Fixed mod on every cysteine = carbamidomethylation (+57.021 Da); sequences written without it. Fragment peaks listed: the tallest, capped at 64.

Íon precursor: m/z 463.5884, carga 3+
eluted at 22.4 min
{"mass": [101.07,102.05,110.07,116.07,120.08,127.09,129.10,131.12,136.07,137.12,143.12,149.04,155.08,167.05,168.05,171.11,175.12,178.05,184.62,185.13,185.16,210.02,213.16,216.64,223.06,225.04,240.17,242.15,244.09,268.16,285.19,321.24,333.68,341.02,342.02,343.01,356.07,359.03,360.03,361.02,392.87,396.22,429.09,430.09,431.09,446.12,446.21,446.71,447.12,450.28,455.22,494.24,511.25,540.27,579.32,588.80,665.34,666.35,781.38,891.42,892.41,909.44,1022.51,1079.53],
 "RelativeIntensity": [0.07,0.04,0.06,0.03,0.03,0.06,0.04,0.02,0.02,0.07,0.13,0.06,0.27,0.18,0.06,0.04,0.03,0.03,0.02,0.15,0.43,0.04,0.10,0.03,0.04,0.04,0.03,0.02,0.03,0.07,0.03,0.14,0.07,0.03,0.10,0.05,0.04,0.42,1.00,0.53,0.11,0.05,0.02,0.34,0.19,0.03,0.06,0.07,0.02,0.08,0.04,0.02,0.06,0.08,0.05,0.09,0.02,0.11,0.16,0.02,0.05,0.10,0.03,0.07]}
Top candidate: LVPGLQDSEEK(+8)R(+10) [0.99]
Molecular formula: C46[13C]12H99N11[15N]6O21 | Calculated mass: 1387.7426 Da | Mass error: +0.5 ppm | Explained intensity: 36% | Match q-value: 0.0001 | Source protein: Polycomb group RING finger protein 1 (PCGF1, Q9BSM1) | Protein positions: 111-122 | Species: Homo sapiens | Order not fixed by the main ion series: L1-V2
Fragment assignments: {"immonium Q": 101.07, "immonium E": 102.05, "y1": 185.13, "a2": 185.16, "b2": 213.16, "y3-H2O(2+)": 216.64, "int. PGL": 268.16, "y2": 321.24, "y5(2+)": 333.68, "y10(3+)": 392.87, "int. PGLQ": 396.22, "y7-H2O(2+)": 446.21, "y7-NH3(2+)": 446.71, "y3": 450.28, "y7(2+)": 455.22, "int. PGLQD": 511.25, "y9(2+)": 540.27, "y4": 579.32, "y10(2+)": 588.80, "y5": 666.35, "y6": 781.38, "y7-H2O": 891.42, "y7-NH3": 892.41, "y7": 909.44, "y8": 1022.51, "y9": 1079.53}

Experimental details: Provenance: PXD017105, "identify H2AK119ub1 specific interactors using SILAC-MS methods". Species of origin: Homo sapiens. Recorded for this sample: strain: HEK293T; material: nuclear extract pull-down; extract: mononucleosome pull-down, in-gel digest; bait: H2AK119ub1 mononucleosome and unmodified H2A mononucleosome mixed. Digest: trypsin. Setup: Q Exactive, HCD.